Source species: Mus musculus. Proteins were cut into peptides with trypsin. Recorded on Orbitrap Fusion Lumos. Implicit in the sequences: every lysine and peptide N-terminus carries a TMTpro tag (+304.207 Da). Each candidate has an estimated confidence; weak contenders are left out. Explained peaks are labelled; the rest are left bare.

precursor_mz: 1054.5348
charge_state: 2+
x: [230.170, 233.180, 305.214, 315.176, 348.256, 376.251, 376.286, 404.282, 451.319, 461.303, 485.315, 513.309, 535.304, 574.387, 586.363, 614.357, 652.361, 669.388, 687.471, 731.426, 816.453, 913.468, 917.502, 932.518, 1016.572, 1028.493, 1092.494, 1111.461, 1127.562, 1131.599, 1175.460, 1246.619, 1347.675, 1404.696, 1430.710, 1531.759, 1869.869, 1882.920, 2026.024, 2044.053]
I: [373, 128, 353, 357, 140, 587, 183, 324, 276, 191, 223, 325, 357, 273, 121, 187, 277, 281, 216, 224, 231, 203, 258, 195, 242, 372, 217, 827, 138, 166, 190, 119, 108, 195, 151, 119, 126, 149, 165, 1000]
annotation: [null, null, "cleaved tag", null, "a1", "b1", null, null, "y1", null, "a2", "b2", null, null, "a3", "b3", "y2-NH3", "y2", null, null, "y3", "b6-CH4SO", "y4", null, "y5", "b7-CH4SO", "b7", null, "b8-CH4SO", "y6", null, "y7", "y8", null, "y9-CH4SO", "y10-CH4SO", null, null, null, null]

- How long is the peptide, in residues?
  12 residues.

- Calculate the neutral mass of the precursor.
  2107.055 Da; that is (m/z − 1.00728) times 2.

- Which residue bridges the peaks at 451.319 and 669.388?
  The gap equals 218.069 and corresponds to tryptophan (W) with dioxidation, which has a residue mass of 218.069.

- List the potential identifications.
  AHTM[Oxidation]TDDVTFW[Dioxidation]K
Estimated confidence: 90%
Lower-ranked matches: nothing close

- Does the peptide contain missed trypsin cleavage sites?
  Zero.